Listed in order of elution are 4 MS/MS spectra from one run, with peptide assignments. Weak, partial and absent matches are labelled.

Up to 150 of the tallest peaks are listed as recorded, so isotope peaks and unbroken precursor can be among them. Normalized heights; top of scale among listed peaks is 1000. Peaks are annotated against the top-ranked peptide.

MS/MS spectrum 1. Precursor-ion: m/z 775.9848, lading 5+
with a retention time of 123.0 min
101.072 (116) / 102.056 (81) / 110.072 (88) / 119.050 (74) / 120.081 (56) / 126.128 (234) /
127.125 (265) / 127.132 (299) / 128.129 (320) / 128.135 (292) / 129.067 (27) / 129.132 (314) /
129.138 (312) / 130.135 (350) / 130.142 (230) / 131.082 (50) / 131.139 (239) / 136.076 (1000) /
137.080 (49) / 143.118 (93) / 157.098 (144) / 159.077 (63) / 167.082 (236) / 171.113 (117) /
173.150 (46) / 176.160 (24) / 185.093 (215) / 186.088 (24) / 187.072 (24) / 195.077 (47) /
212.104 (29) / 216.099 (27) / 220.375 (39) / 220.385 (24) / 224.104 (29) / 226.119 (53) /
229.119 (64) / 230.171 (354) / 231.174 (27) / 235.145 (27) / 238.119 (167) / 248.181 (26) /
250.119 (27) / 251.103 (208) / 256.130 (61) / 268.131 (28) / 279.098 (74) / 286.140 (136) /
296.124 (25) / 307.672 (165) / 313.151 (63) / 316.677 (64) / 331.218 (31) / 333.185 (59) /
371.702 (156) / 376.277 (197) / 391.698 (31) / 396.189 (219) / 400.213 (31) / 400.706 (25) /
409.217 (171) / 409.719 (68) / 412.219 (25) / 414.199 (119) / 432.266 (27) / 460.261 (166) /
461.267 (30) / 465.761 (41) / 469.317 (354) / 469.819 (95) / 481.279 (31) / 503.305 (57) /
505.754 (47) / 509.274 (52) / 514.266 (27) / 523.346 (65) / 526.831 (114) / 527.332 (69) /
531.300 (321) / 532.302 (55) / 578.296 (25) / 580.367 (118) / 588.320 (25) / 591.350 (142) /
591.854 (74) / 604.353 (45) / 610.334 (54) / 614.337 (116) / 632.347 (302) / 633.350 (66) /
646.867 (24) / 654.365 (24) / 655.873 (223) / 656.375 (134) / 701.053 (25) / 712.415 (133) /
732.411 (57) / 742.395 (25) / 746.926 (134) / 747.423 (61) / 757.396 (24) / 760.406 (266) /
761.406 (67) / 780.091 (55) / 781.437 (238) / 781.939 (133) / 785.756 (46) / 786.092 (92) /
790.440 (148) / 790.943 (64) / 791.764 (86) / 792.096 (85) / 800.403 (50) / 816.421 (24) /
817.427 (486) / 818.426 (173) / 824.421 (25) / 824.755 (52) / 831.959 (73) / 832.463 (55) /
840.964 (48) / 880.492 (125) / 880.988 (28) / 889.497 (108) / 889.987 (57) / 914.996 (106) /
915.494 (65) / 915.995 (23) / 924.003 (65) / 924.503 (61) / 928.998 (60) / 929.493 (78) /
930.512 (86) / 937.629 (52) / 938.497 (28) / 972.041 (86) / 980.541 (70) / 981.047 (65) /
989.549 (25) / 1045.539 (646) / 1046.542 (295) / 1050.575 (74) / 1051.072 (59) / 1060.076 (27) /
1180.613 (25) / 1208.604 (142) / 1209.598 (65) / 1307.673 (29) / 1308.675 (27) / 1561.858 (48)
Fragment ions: y1 at 376.277, y2 at 523.346, y3 at 580.367, y4 at 937.629, y4^2 at 469.317, y5^2 at 526.831, y6^2 at 591.350, y7^2 at 655.873, y8^2 at 712.415, b1 at 331.218, b2 at 460.261, b3 at 531.300, b4 at 632.347, b5 at 760.406, b6 at 817.427, b7 at 930.512, b8 at 1045.539, b9 at 1208.604, b10 at 1307.673, y7-H2O^2 at 646.867, y9-H3PO4^2 at 746.926, y10-H3PO4^2 at 790.440, y11-H3PO4^2 at 840.964, y12-H3PO4^2 at 889.497, b4-H2O at 614.337, b5-H2O at 742.395, b6-NH3 at 800.403, a2 at 432.266, a3 at 503.305, a4 at 604.353, a5 at 732.411, a9 at 1180.613, AG internal at 129.067, SA-CO internal at 131.082, GL-CO internal at 143.118, PS-CO internal at 157.098, SA internal at 159.077, PS-H2O internal at 167.082, GL internal at 171.113, PS internal at 185.093, QG internal at 186.088, SAG internal at 216.099, LD internal at 229.119, PSA-H2O internal at 238.119, DY-CO internal at 251.103, PSA internal at 256.130, DY internal at 279.098, GLD internal at 286.140, PSAG internal at 313.151, QGLD internal at 414.199, imm. Q at 101.072, imm. E at 102.056, imm. F at 120.081, imm. Y at 136.076, cleaved tag at 230.171, reporter ion at 126.128, reporter ion at 127.125, reporter ion at 127.132, reporter ion at 128.129, reporter ion at 128.135, reporter ion at 129.132, reporter ion at 129.138, reporter ion at 130.135, reporter ion at 130.142, reporter ion at 131.139, imm. Y isotope at 137.080, cleaved tag isotope at 231.174, b2 isotope at 461.267, y4^2 isotope at 469.819, y5^2 isotope at 527.332, b3 isotope at 532.302, y6^2 isotope at 591.854, b4 isotope at 633.350, y7^2 isotope at 656.375, y9-H3PO4^2 isotope at 747.423, b5 isotope at 761.406, y10-H3PO4^2 isotope at 790.943, b6 isotope at 818.426, b8 isotope at 1046.542, b9 isotope at 1209.598, b10 isotope at 1308.675
Candidates, best first:
1. (tmt)-TEATQGLDYVPSAGTIS(ph)PTSS(ph)LEEDK(tmt)GFK(tmt), probability 0.65
2. (tmt)-TEATQGLDYVPS(ph)AGTISPTSS(ph)LEEDK(tmt)GFK(tmt), probability 0.15
3. (tmt)-TEATQGLDYVPSAGT(ph)ISPTSS(ph)LEEDK(tmt)GFK(tmt), probability 0.10
4. (tmt)-TEATQGLDYVPSAGTIS(ph)PTS(ph)SLEEDK(tmt)GFK(tmt), probability 0.05
Protein: Microtubule-associated protein 1A (Map1a, Q9QYR6) | Location: 879-907 | Taxon: Mus musculus | Observed mass: 3874.888 Da

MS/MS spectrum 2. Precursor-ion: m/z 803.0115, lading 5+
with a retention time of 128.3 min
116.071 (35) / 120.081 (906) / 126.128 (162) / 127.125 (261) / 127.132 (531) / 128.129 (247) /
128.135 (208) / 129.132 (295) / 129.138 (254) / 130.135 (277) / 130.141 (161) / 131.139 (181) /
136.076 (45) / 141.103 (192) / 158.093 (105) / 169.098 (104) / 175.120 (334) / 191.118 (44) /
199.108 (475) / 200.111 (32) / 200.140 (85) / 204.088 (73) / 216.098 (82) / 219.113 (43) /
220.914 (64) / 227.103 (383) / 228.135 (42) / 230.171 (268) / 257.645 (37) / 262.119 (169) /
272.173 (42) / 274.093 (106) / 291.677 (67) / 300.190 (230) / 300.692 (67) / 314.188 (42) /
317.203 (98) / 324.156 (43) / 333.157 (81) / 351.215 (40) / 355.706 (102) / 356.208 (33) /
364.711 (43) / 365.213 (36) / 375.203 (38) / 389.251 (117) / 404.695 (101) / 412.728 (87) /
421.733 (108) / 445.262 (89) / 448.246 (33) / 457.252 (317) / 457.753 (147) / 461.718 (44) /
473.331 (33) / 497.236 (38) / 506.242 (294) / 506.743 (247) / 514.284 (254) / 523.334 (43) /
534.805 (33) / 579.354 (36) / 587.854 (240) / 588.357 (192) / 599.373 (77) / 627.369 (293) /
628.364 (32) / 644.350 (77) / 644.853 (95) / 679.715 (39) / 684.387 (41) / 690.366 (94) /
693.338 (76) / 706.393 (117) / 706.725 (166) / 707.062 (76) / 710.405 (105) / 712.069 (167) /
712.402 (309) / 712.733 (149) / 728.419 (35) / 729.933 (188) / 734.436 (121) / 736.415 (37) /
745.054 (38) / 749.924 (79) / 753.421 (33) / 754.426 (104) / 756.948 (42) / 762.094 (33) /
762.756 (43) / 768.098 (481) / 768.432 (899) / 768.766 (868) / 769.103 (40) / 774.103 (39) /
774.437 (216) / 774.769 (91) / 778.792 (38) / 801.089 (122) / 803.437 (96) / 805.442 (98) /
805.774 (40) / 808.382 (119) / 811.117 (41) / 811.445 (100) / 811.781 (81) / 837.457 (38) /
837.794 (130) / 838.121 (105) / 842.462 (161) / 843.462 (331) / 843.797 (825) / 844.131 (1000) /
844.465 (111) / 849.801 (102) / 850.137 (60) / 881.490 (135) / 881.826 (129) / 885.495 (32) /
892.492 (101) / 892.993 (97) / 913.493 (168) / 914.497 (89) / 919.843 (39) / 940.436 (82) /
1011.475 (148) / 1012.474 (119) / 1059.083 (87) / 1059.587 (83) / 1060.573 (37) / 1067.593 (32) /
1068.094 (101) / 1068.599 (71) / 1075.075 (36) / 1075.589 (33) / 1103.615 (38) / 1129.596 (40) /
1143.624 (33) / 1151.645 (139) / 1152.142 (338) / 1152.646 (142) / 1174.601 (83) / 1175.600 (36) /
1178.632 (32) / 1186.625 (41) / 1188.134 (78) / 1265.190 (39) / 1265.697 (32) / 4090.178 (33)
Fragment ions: y1 at 175.120, y3 at 389.251, y7^2 at 523.334, y8^2 at 587.854, b1 at 317.203, b2 at 445.262, b6 at 940.436, b7 at 1011.475, y1-NH3 at 158.093, y14-H3PO4^2 at 892.492, y17-H3PO4^2 at 1067.593, y19-H3PO4^2 at 1151.645, b3-H3PO4 at 514.284, b4-H3PO4 at 627.369, b5-H3PO4 at 728.419, b5-H2O at 808.382, b6-H3PO4 at 842.462, b7-H3PO4 at 913.493, b8-H3PO4 at 1060.573, b9-H3PO4 at 1174.601, PEP internal at 324.156, NAF internal at 333.157, PPR internal at 351.215, FNL internal at 375.203, imm. F at 120.081, cleaved tag at 230.171, reporter ion at 126.128, reporter ion at 127.125, reporter ion at 127.132, reporter ion at 128.129, reporter ion at 128.135, reporter ion at 129.132, reporter ion at 129.138, reporter ion at 130.135, reporter ion at 130.141, reporter ion at 131.139, y8^2 isotope at 588.357, y14-H3PO4^2 isotope at 892.993, b7-H3PO4 isotope at 914.497, b7 isotope at 1012.474, y19-H3PO4^2 isotope at 1152.142, y19-H3PO4^2 2nd isotope at 1152.646, b9-H3PO4 isotope at 1175.600
Candidates, best first:
1. (tmt)-SQS(ph)LTNAFNLPEPAPPRPSLS(ph)QDEVK(tmt)AETIR, probability 0.55
2. (tmt)-SQS(ph)LTNAFNLPEPAPPRPS(ph)LSQDEVK(tmt)AETIR, probability 0.40
Protein: Synapsin-1 (Syn1, O88935) | Location: 664-694 | Taxon: Mus musculus | Observed mass: 4010.021 Da

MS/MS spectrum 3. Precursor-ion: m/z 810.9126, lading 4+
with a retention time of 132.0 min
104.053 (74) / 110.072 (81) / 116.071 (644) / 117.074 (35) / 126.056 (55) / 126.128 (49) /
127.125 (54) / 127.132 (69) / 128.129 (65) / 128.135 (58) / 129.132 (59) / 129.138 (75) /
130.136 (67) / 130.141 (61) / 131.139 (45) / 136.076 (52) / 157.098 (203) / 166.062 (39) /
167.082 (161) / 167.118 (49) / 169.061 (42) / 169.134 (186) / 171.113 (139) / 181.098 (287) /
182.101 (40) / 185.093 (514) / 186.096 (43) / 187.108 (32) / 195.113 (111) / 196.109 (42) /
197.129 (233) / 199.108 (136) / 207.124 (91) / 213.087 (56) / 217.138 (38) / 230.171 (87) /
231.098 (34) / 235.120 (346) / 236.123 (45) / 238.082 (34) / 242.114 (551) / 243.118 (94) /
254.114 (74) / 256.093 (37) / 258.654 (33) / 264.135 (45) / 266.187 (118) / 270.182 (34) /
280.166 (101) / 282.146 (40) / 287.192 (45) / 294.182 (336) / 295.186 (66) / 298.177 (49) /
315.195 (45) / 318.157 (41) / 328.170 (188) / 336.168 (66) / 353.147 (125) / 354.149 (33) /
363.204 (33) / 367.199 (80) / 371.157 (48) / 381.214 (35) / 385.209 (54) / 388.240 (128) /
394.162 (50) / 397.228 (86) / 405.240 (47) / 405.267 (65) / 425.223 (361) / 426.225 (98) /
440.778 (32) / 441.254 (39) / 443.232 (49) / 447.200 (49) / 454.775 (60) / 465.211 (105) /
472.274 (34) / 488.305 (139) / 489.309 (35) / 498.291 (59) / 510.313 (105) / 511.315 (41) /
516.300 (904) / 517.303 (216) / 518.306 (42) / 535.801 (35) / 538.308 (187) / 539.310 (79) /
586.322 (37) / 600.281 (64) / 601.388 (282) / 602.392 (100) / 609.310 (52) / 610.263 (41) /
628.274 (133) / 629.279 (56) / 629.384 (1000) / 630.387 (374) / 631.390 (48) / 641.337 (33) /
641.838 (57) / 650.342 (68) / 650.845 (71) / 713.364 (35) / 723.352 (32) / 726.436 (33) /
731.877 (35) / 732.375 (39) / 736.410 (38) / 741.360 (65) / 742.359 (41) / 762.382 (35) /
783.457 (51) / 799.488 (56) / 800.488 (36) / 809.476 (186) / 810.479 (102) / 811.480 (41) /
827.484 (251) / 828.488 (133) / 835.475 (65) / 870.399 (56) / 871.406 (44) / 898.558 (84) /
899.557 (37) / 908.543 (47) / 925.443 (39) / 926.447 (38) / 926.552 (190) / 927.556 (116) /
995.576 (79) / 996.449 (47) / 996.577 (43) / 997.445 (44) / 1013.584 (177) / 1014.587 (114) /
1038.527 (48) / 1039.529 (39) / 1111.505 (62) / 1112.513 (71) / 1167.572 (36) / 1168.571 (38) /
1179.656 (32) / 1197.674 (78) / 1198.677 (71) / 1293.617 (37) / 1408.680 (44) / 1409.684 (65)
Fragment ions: y1 at 116.071, b1 at 287.192, b2 at 388.240, b3 at 516.300, b4 at 629.384, b5 at 726.436, b6 at 827.484, b7 at 926.552, b8 at 1013.584, b10 at 1197.674, y2-H3PO4 at 185.093, y3-H3PO4 at 242.114, y4-H3PO4 at 371.157, y10-H3PO4 at 1111.505, y13-H3PO4 at 1408.680, b3-H2O at 498.291, b7-H2O at 908.543, b8-H2O at 995.576, b10-H2O at 1179.656, a3 at 488.305, a4 at 601.388, a6 at 799.488, a7 at 898.558, PP-CO internal at 167.118, PV-CO internal at 169.134, PT-CO internal at 171.113, PT-H2O internal at 181.098, VS internal at 187.108, PP internal at 195.113, PV internal at 197.129, PT internal at 199.108, PH-CO internal at 207.124, TE-H2O internal at 213.087, TE internal at 231.098, PH internal at 235.120, PSP-H2O internal at 264.135, PTV-H2O internal at 280.166, PSP internal at 282.146, PPV internal at 294.182, PTV internal at 298.177, PHT-H2O internal at 318.157, PVM internal at 328.170, PHT internal at 336.168, SPPV internal at 381.214, PTVS internal at 385.209, TEY internal at 394.162, PPVM internal at 425.223, PVMI internal at 441.254, MIPT internal at 443.232, PHTE internal at 465.211, PPVMI internal at 538.308, PSPPVM internal at 609.310, PHTEY internal at 628.274, PHTEYI internal at 741.360, imm. M at 104.053, imm. H at 110.072, imm. Y at 136.076, cleaved tag at 230.171, reporter ion at 126.128, reporter ion at 127.125, reporter ion at 127.132, reporter ion at 128.129, reporter ion at 128.135, reporter ion at 129.132, reporter ion at 129.138, reporter ion at 130.136, reporter ion at 130.141, reporter ion at 131.139, y1 isotope at 117.074, PT-H2O internal isotope at 182.101, y2-H3PO4 isotope at 186.096, PH internal isotope at 236.123, y3-H3PO4 isotope at 243.118, PPV internal isotope at 295.186, PPVM internal isotope at 426.225, a3 isotope at 489.309, b3 isotope at 517.303, b3 2nd isotope at 518.306, PPVMI internal isotope at 539.310, a4 isotope at 602.392, PHTEY internal isotope at 629.279, b4 isotope at 630.387, b4 2nd isotope at 631.390, PHTEYI internal isotope at 742.359, a6 isotope at 800.488, b6 isotope at 828.488, a7 isotope at 899.557, b7 isotope at 927.556, b8-H2O isotope at 996.577, b8 isotope at 1014.587, y10-H3PO4 isotope at 1112.513, b10 isotope at 1198.677, y13-H3PO4 isotope at 1409.684
Candidates, best first:
1. (tmt)-GTQLPTVSPSPPVMIPTVPHTEYIEGS(ph)P, probability 0.90
Error: +5.7 ppm | Protein: Microtubule-associated protein 6 (Map6, Q7TSJ2) | Location: 879-906 | Taxon: Mus musculus | Observed mass: 3239.621 Da

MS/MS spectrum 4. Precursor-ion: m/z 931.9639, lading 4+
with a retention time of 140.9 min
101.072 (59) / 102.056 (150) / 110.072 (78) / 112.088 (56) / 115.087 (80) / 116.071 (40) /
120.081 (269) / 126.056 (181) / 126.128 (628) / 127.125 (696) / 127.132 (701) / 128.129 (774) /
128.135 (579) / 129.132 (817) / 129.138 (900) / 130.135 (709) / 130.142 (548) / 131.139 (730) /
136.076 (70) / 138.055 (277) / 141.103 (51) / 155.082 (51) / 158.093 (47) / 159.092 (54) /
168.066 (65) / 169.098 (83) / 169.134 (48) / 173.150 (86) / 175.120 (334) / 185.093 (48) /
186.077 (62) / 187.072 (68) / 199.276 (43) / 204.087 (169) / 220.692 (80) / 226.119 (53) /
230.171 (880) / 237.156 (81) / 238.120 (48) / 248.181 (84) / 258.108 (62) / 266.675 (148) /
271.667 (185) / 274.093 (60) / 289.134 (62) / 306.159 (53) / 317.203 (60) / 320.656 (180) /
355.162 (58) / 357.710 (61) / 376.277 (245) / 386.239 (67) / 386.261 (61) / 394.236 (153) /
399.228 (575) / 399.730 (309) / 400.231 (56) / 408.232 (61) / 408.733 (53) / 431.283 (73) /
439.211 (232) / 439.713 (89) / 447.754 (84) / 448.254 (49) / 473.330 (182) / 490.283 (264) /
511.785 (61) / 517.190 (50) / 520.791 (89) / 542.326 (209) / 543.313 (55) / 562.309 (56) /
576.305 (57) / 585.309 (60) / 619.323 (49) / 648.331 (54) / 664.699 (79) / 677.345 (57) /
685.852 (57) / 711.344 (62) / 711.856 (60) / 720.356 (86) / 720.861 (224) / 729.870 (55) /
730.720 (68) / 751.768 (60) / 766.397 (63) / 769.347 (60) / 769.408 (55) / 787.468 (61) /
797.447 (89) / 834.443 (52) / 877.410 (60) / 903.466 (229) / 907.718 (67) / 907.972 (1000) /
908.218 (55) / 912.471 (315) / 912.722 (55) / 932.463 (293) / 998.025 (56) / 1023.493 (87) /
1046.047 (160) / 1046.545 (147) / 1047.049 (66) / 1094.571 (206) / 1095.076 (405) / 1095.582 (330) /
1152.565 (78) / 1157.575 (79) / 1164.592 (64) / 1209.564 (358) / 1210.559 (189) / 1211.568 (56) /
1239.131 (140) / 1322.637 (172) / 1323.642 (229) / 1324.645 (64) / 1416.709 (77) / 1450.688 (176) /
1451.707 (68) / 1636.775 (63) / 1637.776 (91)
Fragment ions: y1 at 175.120, y2 at 306.159, y4 at 490.283, y5 at 619.323, y6 at 766.397, y8 at 1023.493, y10 at 1209.564, y11 at 1322.637, y12 at 1450.688, y13 at 1636.775, y15^2 at 1046.047, y16^2 at 1094.571, b1 at 317.203, b2^2 at 237.156, b3^2 at 320.656, b14^2 at 769.347, y1-NH3 at 158.093, y2-NH3 at 289.134, y18-H2O^2 at 1157.575, b3-H3PO4 at 542.326, b3-H3PO4^2 at 271.667, b6-H3PO4 at 797.447, b6-H2O at 877.410, b6-H3PO4^2 at 399.228, b6-H2O^2 at 439.211, b7-H3PO4^2 at 447.754, b9-H3PO4^2 at 511.785, b10-H3PO4^2 at 576.305, b12-H3PO4^2 at 648.331, b14-H3PO4^2 at 720.356, PAG internal at 226.119, AGE internal at 258.108, PAGE internal at 355.162, imm. Q at 101.072, imm. E at 102.056, imm. R-NH3 at 112.088, imm. F at 120.081, imm. W at 159.092, cleaved tag at 230.171, reporter ion at 126.128, reporter ion at 127.125, reporter ion at 127.132, reporter ion at 128.129, reporter ion at 128.135, reporter ion at 129.132, reporter ion at 129.138, reporter ion at 130.135, reporter ion at 130.142, reporter ion at 131.139, b6-H3PO4^2 isotope at 399.730, b6-H3PO4^2 2nd isotope at 400.231, b6-H2O^2 isotope at 439.713, b7-H3PO4^2 isotope at 448.254, y15^2 isotope at 1046.545, y15^2 2nd isotope at 1047.049, y16^2 isotope at 1095.076, y16^2 2nd isotope at 1095.582, y10 isotope at 1210.559, y10 2nd isotope at 1211.568, y11 isotope at 1323.642, y11 2nd isotope at 1324.645, y13 isotope at 1637.776
Candidates, best first:
1. (tmt)-SRS(ph)PGTPAGEGSGSPPK(tmt)WQIGEQEFEALMR, probability 0.80
2. (tmt)-SRSPGT(ph)PAGEGSGSPPK(tmt)WQIGEQEFEALMR, probability 0.15
Protein: Alpha-adducin (Add1, Q9QYC0) | Location: 353-382 | Taxon: Mus musculus | Observed mass: 3723.826 Da

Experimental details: The sample originates from Mus musculus. Recorded for this sample: method: TMT labelled, phosphopeptide enrichment, LC-MS/MS. Digest: trypsin. The peptide ions were fragmented by HCD.